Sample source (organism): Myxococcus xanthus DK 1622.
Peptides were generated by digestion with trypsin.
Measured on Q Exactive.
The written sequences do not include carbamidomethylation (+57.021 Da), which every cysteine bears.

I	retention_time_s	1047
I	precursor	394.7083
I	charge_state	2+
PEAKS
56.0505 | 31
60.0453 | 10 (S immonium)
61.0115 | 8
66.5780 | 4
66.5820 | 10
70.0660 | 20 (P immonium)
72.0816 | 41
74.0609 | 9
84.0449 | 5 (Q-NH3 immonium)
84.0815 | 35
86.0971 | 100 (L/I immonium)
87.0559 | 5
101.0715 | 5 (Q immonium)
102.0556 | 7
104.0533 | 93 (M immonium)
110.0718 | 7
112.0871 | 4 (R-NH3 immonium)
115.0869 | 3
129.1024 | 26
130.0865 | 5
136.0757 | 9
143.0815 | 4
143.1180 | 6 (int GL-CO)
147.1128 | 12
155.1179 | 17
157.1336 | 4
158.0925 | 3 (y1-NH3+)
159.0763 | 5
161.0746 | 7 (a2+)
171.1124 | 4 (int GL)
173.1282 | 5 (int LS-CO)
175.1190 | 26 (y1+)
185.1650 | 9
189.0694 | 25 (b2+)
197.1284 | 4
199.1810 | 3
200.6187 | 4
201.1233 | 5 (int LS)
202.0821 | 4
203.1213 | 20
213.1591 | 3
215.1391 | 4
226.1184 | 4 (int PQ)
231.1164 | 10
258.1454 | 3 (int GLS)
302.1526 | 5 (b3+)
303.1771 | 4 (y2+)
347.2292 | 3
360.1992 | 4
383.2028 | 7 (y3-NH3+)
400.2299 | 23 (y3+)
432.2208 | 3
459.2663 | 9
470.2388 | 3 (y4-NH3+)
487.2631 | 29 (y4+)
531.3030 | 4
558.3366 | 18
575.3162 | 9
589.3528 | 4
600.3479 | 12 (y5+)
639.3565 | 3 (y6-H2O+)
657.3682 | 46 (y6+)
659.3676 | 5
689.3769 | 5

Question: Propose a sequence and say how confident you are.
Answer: MGLSPQR, firm

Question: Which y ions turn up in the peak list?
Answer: y1, y2, y3, y4, y5 and y6.

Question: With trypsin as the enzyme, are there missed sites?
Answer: There are none.